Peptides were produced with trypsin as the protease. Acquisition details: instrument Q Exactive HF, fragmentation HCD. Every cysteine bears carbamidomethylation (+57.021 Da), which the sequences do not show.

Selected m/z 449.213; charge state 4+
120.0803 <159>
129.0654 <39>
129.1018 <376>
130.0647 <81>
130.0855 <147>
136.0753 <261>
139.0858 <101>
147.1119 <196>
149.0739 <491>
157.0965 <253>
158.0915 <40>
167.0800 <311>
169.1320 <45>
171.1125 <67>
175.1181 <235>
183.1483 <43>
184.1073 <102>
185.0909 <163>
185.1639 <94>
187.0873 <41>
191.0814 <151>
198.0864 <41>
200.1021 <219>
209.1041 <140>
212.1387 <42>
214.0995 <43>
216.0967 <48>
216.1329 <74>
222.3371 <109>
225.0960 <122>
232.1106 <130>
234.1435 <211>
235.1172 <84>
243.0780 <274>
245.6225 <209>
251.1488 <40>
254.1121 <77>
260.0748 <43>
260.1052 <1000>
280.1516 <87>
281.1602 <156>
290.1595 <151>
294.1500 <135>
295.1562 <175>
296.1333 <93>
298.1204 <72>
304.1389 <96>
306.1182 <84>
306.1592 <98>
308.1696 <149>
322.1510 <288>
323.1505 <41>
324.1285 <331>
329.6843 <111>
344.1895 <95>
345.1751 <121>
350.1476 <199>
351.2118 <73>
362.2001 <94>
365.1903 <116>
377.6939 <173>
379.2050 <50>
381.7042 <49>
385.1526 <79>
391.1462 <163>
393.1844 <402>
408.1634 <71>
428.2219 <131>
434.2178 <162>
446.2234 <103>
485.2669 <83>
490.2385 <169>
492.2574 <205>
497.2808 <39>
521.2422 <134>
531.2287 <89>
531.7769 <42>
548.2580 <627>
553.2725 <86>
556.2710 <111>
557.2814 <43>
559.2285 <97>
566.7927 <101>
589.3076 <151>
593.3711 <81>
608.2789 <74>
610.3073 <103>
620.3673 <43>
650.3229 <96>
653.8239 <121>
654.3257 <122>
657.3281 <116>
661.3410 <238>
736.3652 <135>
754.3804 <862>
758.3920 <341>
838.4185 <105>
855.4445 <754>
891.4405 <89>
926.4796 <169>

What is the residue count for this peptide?
Peptide length = 17 residues.

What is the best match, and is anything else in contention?
MQMPSSAGLHPTGHQSK
Reliability: 0.99

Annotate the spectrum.
b2 (260.11), y7 (754.38), int(HPTG) (393.18), y1-H2O (129.10), b2-NH3 (243.08), y2 (234.14), y1 (147.11), y7^2 (377.69), b3 (391.15), int(GLH) (308.17), y1-NH3 (130.09), y7-H2O (736.37), int(PTGHQ) (521.24), a2 (232.11), y13^2 isotope (654.33), y3-NH3 (345.18), y13^2 (653.82), y6 (657.33), y12^2 (610.31), y8^2 (446.22), y11^2 (566.79), y3-H2O (344.19), y3 (362.20), int(TGH) (296.13), y8 (891.44), y2-H2O (216.13), int(PTGHQS) (608.28), int(AGLH) (379.21), int(SAG) (216.10), int(SAG-H2O) (198.09)

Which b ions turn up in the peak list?
b2 and b3.

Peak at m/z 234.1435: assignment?
The signal at m/z 234.1435 is annotated y2: the last 2 residues (SK), charge 1+.

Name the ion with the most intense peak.
The peak at m/z 260.1052 belongs to b2, i.e. the first 2 residues (MQ), charge 1+.

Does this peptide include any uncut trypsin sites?
No.